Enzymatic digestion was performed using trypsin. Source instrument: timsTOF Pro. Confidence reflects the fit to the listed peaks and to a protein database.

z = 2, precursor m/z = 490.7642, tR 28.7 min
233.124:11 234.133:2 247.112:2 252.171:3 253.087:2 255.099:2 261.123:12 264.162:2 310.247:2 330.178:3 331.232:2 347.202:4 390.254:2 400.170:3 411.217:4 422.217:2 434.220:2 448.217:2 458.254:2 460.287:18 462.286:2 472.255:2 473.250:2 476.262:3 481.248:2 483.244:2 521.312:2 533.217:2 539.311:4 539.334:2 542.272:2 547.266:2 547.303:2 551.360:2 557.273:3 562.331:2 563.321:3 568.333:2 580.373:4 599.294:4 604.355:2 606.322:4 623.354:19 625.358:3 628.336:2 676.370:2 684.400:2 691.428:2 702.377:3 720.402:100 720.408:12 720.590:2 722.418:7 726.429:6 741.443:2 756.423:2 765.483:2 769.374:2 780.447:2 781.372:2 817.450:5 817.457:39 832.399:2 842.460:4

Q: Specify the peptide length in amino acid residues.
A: It has 8 residues.

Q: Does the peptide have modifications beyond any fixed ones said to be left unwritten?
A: The answer is no.

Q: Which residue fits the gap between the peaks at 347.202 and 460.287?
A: Observed 113.085, residue mass 113.084, matched to leucine or isoleucine (L/I).

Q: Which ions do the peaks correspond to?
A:
b2 261.12
a3 330.18
y3 347.20
y4 460.29
y5-NH3 606.32
y5 623.35
y6 720.40
y7 817.46

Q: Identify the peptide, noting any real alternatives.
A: YPPYLTAR
Certainty: near certain

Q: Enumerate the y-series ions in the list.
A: y3, y4, y5, y6 and y7.

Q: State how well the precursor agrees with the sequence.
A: By calculation the m/z is 490.7636, which means an error of +1.2 ppm.